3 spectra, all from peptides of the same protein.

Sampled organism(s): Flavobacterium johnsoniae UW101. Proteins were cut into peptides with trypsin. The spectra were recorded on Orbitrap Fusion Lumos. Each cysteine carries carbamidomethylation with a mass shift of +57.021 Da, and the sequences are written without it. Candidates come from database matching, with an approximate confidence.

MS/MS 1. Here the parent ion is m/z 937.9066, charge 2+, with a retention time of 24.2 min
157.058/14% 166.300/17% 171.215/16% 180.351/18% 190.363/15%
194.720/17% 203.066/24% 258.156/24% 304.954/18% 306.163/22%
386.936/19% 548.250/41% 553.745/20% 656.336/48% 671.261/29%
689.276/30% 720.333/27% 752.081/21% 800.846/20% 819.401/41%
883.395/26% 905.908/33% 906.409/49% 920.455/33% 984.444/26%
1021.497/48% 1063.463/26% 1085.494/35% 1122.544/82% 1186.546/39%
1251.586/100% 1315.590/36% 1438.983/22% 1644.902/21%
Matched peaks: 203.066 = b2 | 258.156 = y2-CH4SO | 548.250 = y4 | 656.336 = y6-CH4SO | 671.261 = b6-H2O | 689.276 = b6 | 720.333 = y6 | 819.401 = y7-CH4SO | 883.395 = y7 | 905.908 = precursor-CH4SO++ | 906.409 = precursor-CH4SO++ isotope | 984.444 = y8 | 1021.497 = y9-CH4SO | 1085.494 = y9 | 1122.544 = y10-CH4SO | 1186.546 = y10 | 1251.586 = y11-CH4SO | 1315.590 = y11
Best candidate: DSNDKETTTYTAPEM[+15.9949]R
Reliability: almost certain

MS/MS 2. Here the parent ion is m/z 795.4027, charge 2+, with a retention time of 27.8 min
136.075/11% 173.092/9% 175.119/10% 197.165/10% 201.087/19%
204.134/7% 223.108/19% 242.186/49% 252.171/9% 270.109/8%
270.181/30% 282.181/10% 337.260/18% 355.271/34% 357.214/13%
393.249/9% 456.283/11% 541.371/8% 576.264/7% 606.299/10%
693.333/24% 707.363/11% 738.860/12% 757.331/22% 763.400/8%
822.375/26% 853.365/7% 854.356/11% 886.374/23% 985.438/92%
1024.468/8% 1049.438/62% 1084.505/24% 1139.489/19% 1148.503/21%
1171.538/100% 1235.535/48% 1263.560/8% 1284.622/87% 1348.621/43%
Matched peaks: 136.075 = Y immonium | 175.119 = y1 | 242.186 = b2 | 337.260 = b3-H2O | 355.271 = b3 | 541.371 = b5 | 606.299 = y5-CH4SO | 693.333 = y6-CH4SO | 738.860 = y12++ | 757.331 = y6 | 763.400 = precursor-CH4SO++ | 822.375 = y7-CH4SO | 886.374 = y7 | 985.438 = y8-CH4SO | 1049.438 = y8 | 1084.505 = y9-CH4SO | 1148.503 = y9 | 1171.538 = y10-CH4SO | 1235.535 = y10 | 1284.622 = y11-CH4SO | 1348.621 = y11
Best candidate: LKLSVYESGYQM[+15.9949]R
Reliability: almost certain

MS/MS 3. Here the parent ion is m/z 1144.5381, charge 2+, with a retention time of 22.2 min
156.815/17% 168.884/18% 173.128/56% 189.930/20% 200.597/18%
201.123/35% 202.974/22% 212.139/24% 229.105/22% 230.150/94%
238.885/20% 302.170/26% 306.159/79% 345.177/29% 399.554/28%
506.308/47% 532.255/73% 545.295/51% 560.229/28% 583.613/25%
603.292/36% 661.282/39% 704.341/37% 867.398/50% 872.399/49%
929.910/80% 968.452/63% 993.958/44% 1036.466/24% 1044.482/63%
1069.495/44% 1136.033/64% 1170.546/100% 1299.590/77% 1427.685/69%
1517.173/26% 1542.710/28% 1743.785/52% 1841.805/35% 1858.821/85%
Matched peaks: 173.128 = a2 | 201.123 = b2 | 212.139 = int. TK-H2O | 230.150 = int. TK | 302.170 = b3 | 306.159 = y2 | 345.177 = int. TKD | 532.255 = y4 | 545.295 = b5 | 603.292 = y5 | 704.341 = y6 | 867.398 = y7 | 872.399 = y15++ | 929.910 = y16++ | 968.452 = y8 | 993.958 = y17++ | 1044.482 = y18++ | 1069.495 = y9 | 1136.033 = precursor-NH3++ | 1170.546 = y10 | 1299.590 = y11 | 1427.685 = y12 | 1542.710 = y13 | 1743.785 = y15 | 1858.821 = y16
Best candidate: TVTKDSNDKETTTYTAPEMR
Reliability: almost certain

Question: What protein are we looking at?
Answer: Hypothetical lipoprotein (Fjoh_0823, A5FLQ8).

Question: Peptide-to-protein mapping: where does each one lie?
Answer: LKLSVYESGYQMR (139-151), TVTKDSNDKETTTYTAPEMR (204-223), DSNDKETTTYTAPEMR (208-223).

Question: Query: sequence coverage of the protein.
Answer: Of the 538 residues in the protein, the peptides cover 33, or 6%.